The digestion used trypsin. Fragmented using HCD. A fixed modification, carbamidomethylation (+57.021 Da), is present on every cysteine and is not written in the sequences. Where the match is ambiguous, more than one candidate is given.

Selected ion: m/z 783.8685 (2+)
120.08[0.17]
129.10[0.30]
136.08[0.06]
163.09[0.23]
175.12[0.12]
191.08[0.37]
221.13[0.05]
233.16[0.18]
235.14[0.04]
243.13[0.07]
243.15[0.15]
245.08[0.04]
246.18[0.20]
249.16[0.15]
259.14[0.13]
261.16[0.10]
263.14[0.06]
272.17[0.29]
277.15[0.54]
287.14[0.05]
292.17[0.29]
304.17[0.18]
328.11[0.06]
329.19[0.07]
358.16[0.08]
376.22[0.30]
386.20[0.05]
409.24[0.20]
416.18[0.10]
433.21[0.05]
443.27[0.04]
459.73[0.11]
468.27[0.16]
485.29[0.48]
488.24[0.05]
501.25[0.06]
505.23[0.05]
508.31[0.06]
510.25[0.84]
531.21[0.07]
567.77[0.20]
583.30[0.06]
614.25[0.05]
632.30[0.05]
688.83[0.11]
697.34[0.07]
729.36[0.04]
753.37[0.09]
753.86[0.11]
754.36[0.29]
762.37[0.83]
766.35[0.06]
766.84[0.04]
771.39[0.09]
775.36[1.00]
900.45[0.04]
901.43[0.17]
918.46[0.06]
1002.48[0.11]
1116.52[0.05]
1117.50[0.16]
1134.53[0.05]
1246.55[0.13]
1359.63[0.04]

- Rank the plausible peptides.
  1. [+43.0058]-FLEDTFGNDGRPR (very high)

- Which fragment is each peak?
  775.36 is precursor-17^2+, 510.25 is y9^2+, 485.29 is y4, 191.08 is b1, 272.17 is y2, 754.36 is y7-17, 163.09 is a1, 567.77 is y10^2+, 304.17 is b2, 901.43 is y8-17, 120.08 is Imm-F, 468.27 is y4-17, 1117.50 is y10-17, 1246.55 is y11-17, 175.12 is y1, 459.73 is y8^2+, 688.83 is y12^2+, 1002.48 is y9-17, 771.39 is y7, 358.16 is LED internal, 243.13 is LE internal, 697.34 is y6-17, 501.25 is y9-18^2+, 918.46 is y8, 583.30 is y5-17, 1134.53 is y10, 386.20 is y7^2+, 1116.52 is y10-18, 433.21 is b3, 900.45 is y8-18, 245.08 is ED internal, 1359.63 is y12-17